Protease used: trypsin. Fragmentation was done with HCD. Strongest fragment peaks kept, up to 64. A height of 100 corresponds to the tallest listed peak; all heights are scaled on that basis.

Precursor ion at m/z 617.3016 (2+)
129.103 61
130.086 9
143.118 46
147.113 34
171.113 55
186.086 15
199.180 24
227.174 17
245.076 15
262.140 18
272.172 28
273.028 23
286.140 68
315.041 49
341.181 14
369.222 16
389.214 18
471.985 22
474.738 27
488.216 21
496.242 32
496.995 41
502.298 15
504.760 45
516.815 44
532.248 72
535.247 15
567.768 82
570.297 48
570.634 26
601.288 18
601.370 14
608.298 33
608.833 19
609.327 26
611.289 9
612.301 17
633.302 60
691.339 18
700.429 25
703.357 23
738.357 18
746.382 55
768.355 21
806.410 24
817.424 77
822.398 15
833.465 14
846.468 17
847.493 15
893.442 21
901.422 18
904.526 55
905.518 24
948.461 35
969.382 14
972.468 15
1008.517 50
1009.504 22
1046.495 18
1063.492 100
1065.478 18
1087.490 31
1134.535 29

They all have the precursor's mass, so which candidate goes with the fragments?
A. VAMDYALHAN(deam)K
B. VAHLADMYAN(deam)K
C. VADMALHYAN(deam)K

Answer: C

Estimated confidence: secure
Peak annotations: 147.113 [y1], 262.140 [y2], 496.242 [y4], 633.302 [y5], 746.382 [y6], 817.424 [y7], 948.461 [y8], 474.738 [y8++], 1063.492 [y9], 532.248 [y9++], 1134.535 [y10], 567.768 [y10++], 171.113 [b2], 286.140 [b3], 488.216 [b5], 738.357 [b7], 901.422 [b8], 972.468 [b9], 1087.490 [b10], 129.103 [y1-H2O], 130.086 [y1-NH3], 535.247 [b10-H2O++], 143.118 [a2], 608.298 [precursor-H2O++]